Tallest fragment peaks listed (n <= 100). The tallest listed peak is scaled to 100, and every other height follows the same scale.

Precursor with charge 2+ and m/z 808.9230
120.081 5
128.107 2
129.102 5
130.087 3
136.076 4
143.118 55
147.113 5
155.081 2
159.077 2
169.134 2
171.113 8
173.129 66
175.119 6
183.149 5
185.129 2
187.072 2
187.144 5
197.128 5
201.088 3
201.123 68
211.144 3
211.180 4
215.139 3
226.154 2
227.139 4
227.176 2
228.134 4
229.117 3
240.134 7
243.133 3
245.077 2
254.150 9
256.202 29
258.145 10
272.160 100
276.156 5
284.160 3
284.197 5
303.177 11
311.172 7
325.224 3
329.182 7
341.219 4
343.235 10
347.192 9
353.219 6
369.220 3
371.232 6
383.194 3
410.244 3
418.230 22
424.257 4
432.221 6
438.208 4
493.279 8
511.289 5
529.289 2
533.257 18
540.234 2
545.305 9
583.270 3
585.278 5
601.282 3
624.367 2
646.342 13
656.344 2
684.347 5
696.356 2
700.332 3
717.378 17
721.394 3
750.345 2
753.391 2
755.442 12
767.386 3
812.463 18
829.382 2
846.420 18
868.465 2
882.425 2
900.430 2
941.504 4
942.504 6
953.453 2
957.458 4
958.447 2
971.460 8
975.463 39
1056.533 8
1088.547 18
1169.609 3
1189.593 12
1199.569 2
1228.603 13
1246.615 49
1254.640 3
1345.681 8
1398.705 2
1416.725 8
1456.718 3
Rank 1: SIAVGTIEEALDAAEK
Reliability: high, 99%
Modified residues: none | Molecular formula: C69H117N17O27 | Calculated mass: 1615.8305 Da | Intensity explained: 72%
Peak annotations: 129.102 -> y1-H2O, 130.087 -> y1-NH3, 143.118 -> int. AV-CO, 147.113 -> y1, 159.077 -> int. GT, 171.113 -> int. AV, 173.129 -> a2, 185.129 -> int. IA, 187.072 -> int. DA, 187.144 -> int. TI-CO, 197.128 -> int. TI-H2O, 201.088 -> int. EA, 201.123 -> b2, 215.139 -> int. TI, 228.134 -> int. AVG, 229.117 -> int. LD, 243.133 -> int. IE, 254.150 -> b3-H2O, 258.145 -> y2-H2O, 272.160 -> b3, 276.156 -> y2, 284.197 -> int. IAV, 329.182 -> y3-H2O, 341.219 -> int. IAVG, 343.235 -> a4, 347.192 -> y3, 353.219 -> b4-H2O, 371.232 -> b4, 410.244 -> b5-H2O, 418.230 -> y4, 511.289 -> b6-H2O, 533.257 -> y5, 624.367 -> b7-H2O, 646.342 -> y6, 717.378 -> y7, 846.420 -> y8, 957.458 -> y9-H2O, 975.463 -> y9, 1088.547 -> y10, 1189.593 -> y11, 1228.603 -> y12-H2O, 1246.615 -> y12, 1345.681 -> y13, 1398.705 -> y14-H2O, 1416.725 -> y14

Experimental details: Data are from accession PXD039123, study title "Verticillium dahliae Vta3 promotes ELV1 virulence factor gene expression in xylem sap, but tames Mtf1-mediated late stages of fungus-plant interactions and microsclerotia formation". Sample source (organism): Verticillium dahliae JR2. Mycelium grown 5 days in potato dextrose medium; protein extraction, GFP-Trap agarose pull-down, chloroform-methanol extraction, trypsin digest with RapiGest, StageTip cleanup; nanoLC-MS/MS on Q Exactive HF (HCD), MaxQuant/Perseus label-free analysis. Sample conditions: strain: JR2; material: mycelium; medium: potato dextrose medium; time: 5 days growth; extract: GFP-Trap pull-down eluate. The protease used was trypsin. The peptides were measured on Q Exactive HF. Charge deconvolution was applied to those fragments whose charge was readable.